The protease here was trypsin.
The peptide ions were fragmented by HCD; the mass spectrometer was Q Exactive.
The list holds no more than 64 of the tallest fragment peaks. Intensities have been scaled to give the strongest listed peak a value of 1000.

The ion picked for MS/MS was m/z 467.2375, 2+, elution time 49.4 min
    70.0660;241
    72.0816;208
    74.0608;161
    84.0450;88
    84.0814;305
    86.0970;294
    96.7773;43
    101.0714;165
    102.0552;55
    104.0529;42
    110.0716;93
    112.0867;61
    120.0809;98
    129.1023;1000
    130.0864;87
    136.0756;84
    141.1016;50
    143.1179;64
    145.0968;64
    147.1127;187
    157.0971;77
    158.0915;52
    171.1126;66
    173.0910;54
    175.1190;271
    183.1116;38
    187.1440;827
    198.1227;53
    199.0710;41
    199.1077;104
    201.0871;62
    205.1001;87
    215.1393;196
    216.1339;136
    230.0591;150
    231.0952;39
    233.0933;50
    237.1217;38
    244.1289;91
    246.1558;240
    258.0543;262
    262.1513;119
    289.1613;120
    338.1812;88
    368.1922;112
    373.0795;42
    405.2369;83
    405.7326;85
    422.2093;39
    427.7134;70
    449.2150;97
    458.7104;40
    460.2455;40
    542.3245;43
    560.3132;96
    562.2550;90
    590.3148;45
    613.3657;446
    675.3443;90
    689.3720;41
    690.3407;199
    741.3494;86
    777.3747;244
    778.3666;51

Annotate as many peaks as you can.
175.12,y1
246.16,y2
690.34,y6
777.37,y7
157.10,b1
244.13,b2
158.09,y1-NH3
129.10,a1
216.13,a2
72.08,imm. V
74.06,imm. T
84.05,imm. E-H2O
102.06,imm. E
112.09,imm. R-NH3

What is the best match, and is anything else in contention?
(cam)-VSTEVDAR [0.85]; or something unlisted [0.15]